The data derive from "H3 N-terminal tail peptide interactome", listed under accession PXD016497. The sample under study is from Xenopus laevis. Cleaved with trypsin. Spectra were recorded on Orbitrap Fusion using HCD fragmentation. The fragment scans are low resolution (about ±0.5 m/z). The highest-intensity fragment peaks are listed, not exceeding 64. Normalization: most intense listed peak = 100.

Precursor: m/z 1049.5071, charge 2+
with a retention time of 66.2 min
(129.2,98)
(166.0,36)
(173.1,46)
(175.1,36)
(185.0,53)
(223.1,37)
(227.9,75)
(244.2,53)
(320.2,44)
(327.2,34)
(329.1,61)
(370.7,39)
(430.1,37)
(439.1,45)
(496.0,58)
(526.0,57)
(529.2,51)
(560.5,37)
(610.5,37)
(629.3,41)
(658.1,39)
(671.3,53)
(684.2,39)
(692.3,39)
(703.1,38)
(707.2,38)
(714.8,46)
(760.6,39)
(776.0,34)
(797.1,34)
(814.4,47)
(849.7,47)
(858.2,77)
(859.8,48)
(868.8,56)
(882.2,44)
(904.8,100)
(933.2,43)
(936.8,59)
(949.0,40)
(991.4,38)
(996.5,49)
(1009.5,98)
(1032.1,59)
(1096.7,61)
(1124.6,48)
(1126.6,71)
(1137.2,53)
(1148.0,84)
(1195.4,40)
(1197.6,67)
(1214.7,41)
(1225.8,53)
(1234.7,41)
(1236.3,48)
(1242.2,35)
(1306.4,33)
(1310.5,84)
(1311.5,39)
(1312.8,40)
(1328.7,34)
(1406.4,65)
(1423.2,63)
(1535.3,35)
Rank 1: HGDEGVPGDPGAAGPLGPRGER, probability 90%
Modified residues: none; Explained intensity: 15%; Cleavages seen: 8 of 21; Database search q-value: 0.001
Assignments:
ion	m/z
y1	175.1
y6	671.3
y10	1009.5
y12	1137.2
y13	1234.7
y15	1406.4
b4	439.1
b5	496.0
b7	692.3